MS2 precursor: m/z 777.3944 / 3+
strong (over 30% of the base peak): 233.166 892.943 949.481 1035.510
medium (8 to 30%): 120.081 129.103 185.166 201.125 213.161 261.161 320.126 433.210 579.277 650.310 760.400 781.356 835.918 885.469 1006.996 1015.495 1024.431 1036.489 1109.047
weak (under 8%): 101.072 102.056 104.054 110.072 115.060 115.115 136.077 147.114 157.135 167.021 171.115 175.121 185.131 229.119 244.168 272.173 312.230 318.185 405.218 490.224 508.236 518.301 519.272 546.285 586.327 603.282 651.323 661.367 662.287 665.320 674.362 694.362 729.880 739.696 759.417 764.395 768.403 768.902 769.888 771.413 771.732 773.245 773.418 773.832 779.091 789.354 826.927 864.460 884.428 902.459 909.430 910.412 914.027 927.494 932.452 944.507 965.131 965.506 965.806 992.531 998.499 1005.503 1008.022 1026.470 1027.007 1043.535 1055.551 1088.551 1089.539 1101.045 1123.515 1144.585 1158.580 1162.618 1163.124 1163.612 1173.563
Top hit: IFGDLNDPASEVSQAVNRQGGR, probability 90%
Molecular formula: C97H156N32O35
Calculated monoisotopic mass: 2329.1411 Da
Precursor mass error: +8.7 ppm
Explained intensity: 54%
Species: Acididesulfobacillus acetoxydans
Precursor neutral mass: 2329.161 Da
Residues whose order the peaks leave open: D7-P8, S10-E11, V12-G21
Explained peaks: 101.072 (Q immonium) | 102.056 (E immonium) | 120.081 (F immonium) | 171.115 (int(AV)) | 175.121 (y1) | 201.125 (int(DL-CO)) | 229.119 (int(DL)) | 233.166 (a2) | 261.161 (b2) | 318.185 (b3) | 320.126 (int(FGD)) | 405.218 (a4) | 433.210 (b4) | 518.301 (a5) | 546.285 (b5) | 586.327 (y11 2+) | 694.362 (y13 2+) | 729.880 (y14 2+) | 739.696 (y21 3+) | 769.888 (y15-NH3 2+) | 771.732 (precursor-NH3 3+) | 826.927 (y16-H2O 2+) | 835.918 (y16 2+) | 884.428 (y17-NH3 2+) | 892.943 (y17 2+) | 949.481 (y18 2+) | 998.499 (y19-NH3 2+) | 1006.996 (y19 2+) | 1027.007 (y20-NH3 2+) | 1035.510 (y20 2+) | 1055.551 (y10-NH3) | 1109.047 (y21 2+)
Another precursor seems to contribute: IVVAYDKTGKPITTHDLEVDGAMAAWM[Oxidation]R (4+, m/z 776.90): 213.161 (b2) | 312.230 (b3) | 508.236 (y3) | 579.277 (y4) | 650.310 (y5) | 781.356 (y6) | 1123.515 (y10)

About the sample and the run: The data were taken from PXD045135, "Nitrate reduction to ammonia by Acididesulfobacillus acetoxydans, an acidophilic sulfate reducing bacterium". The sample was prepared from Acididesulfobacillus acetoxydans. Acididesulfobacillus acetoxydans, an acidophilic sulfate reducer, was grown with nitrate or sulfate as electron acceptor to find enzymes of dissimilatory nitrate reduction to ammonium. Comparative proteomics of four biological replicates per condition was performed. Sample conditions: strain: DSM 29876; material: cells; medium: anoxic basal medium with glycerol and yeast extract; time: mid-exponential phase; treatment: nitrate as electron acceptor (20 mM nitrate). Cleaved with trypsin. Spectra were acquired by HCD fragmentation; the instrument was Orbitrap Exploris 480.